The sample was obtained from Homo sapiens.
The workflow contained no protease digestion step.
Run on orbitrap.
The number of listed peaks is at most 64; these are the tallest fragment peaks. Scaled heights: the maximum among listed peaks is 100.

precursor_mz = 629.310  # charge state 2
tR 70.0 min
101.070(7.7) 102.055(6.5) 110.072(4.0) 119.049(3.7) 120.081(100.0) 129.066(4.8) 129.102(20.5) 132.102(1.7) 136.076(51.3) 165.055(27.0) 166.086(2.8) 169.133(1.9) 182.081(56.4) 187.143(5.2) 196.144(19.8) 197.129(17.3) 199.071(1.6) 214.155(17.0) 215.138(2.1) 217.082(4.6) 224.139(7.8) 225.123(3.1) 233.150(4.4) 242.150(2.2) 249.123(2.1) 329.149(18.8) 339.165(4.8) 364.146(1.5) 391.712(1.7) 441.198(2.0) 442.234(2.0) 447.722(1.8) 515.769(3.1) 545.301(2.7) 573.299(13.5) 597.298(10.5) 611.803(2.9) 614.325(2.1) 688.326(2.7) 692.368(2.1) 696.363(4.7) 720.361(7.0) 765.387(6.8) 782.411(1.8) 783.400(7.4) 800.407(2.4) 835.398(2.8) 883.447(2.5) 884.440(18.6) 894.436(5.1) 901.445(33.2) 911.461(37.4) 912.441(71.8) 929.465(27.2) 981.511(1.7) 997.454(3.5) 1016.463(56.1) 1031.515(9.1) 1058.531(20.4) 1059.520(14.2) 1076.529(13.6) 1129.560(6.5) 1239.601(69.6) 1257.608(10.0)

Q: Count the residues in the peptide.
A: 10 amino acid residues.

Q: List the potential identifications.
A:
1. QLDTRVSEFY [very high, 99%]

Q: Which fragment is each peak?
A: 101.070 is a1, 102.055 is Imm-E, 120.081 is Imm-F, 136.076 is Imm-Y, 182.081 is y1, 199.071 is int DT-H2O, 214.155 is a2, 217.082 is int DT, 224.139 is b2-H2O, 225.123 is b2-NH3, 242.150 is b2, 329.149 is y2, 339.165 is b3-H2O, 391.712 is b7-H2O^2, 441.198 is b4-NH3, 597.298 is b5-NH3, 614.325 is b5, 696.363 is b6-NH3, 782.411 is b7-H2O, 783.400 is b7-NH3, 800.407 is y6, 883.447 is y7-H2O, 901.445 is y7, 911.461 is b8-H2O, 912.441 is b8-NH3, 929.465 is b8, 1016.463 is y8, 1058.531 is b9-H2O, 1059.520 is b9-NH3, 1076.529 is b9, 1129.560 is y9, 1257.608 is precursor

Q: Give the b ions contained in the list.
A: b2, b5, b8 and b9.